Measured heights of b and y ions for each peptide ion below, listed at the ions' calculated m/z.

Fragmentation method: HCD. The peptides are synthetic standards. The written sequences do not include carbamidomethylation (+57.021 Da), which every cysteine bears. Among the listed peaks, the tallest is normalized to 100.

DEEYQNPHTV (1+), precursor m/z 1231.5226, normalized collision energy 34
219.134:3 (y2)
245.077:21 (b2)
356.193:51 (y3)
374.119:47 (b3)
453.246:100 (y4)
537.183:18 (b4)
567.289:11 (y5)
665.241:8 (b5)
695.347:6 (y6)
779.284:13 (b6)
858.410:5 (y7)
876.337:4 (b7)
987.453:2 (y8)
1013.396:13 (b8)
1114.444:8 (b9)
1116.496:3 (y9)

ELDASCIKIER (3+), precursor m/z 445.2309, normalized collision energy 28
175.119:4 (y1)
243.134:2 (b2)
273.174:2 (y4^2)
304.162:3 (y2)
329.716:1 (y5^2)
409.731:11 (y6^2)
417.246:7 (y3)
453.247:52 (y7^2)
488.766:41 (y8^2)
545.341:12 (y4)
546.279:100 (y9^2)
602.821:3 (y10^2)
658.425:8 (y5)
818.455:3 (y6)
905.487:3 (y7)

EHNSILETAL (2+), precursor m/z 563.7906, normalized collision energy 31
132.102:100 (y1)
203.139:71 (y2)
267.109:21 (b2)
304.187:13 (y3)
381.152:14 (b3)
468.184:35 (b4)
581.268:87 (b5)
694.352:99 (b6)
823.394:70 (b7)
924.442:30 (b8)
995.479:14 (b9)

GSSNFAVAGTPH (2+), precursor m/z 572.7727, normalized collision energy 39
145.061:5 (b2)
156.077:23 (y1)
253.130:100 (y2)
346.136:3 (b4)
354.177:3 (y3)
411.199:7 (y4)
482.236:18 (y5)
493.204:3 (b5)
581.304:10 (y6)
652.341:11 (y7)
799.410:3 (y8)

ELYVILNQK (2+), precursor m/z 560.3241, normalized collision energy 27
147.113:2 (y1)
243.134:30 (b2)
275.171:4 (y2)
357.729:2 (y6^2)
389.214:24 (y3)
406.197:15 (b3)
439.261:8 (y7^2)
502.298:52 (y4)
505.266:8 (b4)
615.382:100 (y5)
618.350:3 (b5)
714.451:54 (y6)
731.434:1 (b6)
877.514:60 (y7)
990.598:2 (y8)

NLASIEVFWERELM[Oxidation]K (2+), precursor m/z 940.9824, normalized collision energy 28
147.113:12 (y1)
228.134:100 (b2)
294.148:38 (y2)
299.171:50 (b3)
386.203:38 (b4)
407.232:12 (y3)
628.330:25 (b6)
692.376:38 (y5)
727.398:12 (b7)
791.900:38 (y12^2)
821.419:25 (y6)
827.419:75 (y13^2)
883.961:12 (y14^2)
1007.498:50 (y7)
1154.566:88 (y8)
1253.635:50 (y9)
1382.677:75 (y10)
1474.733:12 (b12)
1495.761:25 (y11)
1582.793:50 (y12)
1587.817:25 (b13)
1653.830:25 (y13)

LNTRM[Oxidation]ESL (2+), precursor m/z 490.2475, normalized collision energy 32
132.102:54 (y1)
219.134:47 (y2)
228.134:38 (b2)
316.663:4 (b5^2)
381.184:7 (b6^2)
424.700:11 (b7^2)
485.283:11 (b4)
632.318:5 (b5)
651.313:13 (y5)
752.361:71 (y6)
761.361:37 (b6)
848.393:50 (b7)
866.404:100 (y7)

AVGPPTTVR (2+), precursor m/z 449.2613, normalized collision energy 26
171.113:19 (b2)
175.119:2 (y1)
228.134:5 (b3)
287.171:5 (y5^2)
335.698:45 (y6^2)
364.208:20 (y7^2)
375.235:2 (y3)
413.743:2 (y8^2)
476.283:5 (y4)
573.336:73 (y5)
670.388:15 (y6)
727.410:100 (y7)

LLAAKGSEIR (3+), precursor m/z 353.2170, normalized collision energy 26
175.119:5 (y1)
227.175:10 (b2)
288.203:19 (y2)
345.201:39 (y6^2)
380.719:29 (y7^2)
416.238:100 (y8^2)
417.246:5 (y3)
472.780:58 (y9^2)
504.278:7 (y4)
561.299:71 (y5)
689.394:18 (y6)
760.431:11 (y7)
831.468:2 (y8)

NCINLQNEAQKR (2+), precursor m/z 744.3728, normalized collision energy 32
175.119:29 (y1)
275.081:99 (b2)
303.214:11 (y2)
388.165:33 (b3)
431.272:5 (y3)
493.773:3 (y8^2)
502.208:14 (b4)
502.310:18 (y4)
550.794:10 (y9^2)
607.336:10 (y10^2)
615.292:14 (b5)
631.352:13 (y5)
687.351:5 (y11^2)
745.395:38 (y6)
873.454:51 (y7)
986.538:40 (y8)
1100.581:100 (y9)
1213.665:29 (y10)

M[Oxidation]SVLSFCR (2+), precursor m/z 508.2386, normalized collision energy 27
175.119:5 (y1)
235.075:39 (b2)
334.143:49 (b3)
335.150:9 (y2)
341.671:5 (y5^2)
447.227:5 (b4)
482.218:15 (y3)
569.250:70 (y4)
682.334:100 (y5)
781.403:33 (y6)
868.435:17 (y7)

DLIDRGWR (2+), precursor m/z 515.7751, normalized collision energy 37
175.119:48 (y1)
229.118:26 (b2)
287.664:77 (y4^2)
342.202:2 (b3)
345.178:6 (y5^2)
361.198:4 (y2)
401.720:8 (y6^2)
418.220:23 (y3)
457.229:1 (b4)
458.262:100 (y7^2)
574.321:3 (y4)
613.330:6 (b5)
670.352:4 (b6)
689.348:3 (y5)
802.432:2 (y6)
856.431:8 (b7)

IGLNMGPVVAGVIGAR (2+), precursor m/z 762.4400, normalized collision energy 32
171.113:17 (b2)
175.119:8 (y1)
284.197:8 (b3)
303.178:9 (y3)
398.240:15 (b4)
416.262:10 (y4)
469.793:5 (y10^2)
498.303:1 (y11^2)
515.330:2 (y5)
529.280:6 (b5)
572.352:19 (y6)
586.302:3 (b6)
643.389:34 (y7)
742.457:22 (y8)
841.525:4 (y9)
938.578:71 (y10)
995.600:100 (y11)
1126.640:24 (y12)
1240.683:11 (y13)
1410.789:2 (y15)

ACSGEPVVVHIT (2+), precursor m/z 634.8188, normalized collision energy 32
120.066:3 (y1)
232.075:75 (b2)
233.150:4 (y2)
319.107:12 (b3)
370.208:77 (y3)
376.129:6 (b4)
382.737:19 (y7^2)
469.277:35 (y4)
505.171:15 (b5)
568.345:22 (y5)
599.300:2 (y11^2)
667.414:5 (y6)
701.292:3 (b7)
764.466:100 (y7)
800.361:2 (b8)
893.509:5 (y8)
950.531:19 (y9)
1036.488:2 (b10)
1037.563:56 (y10)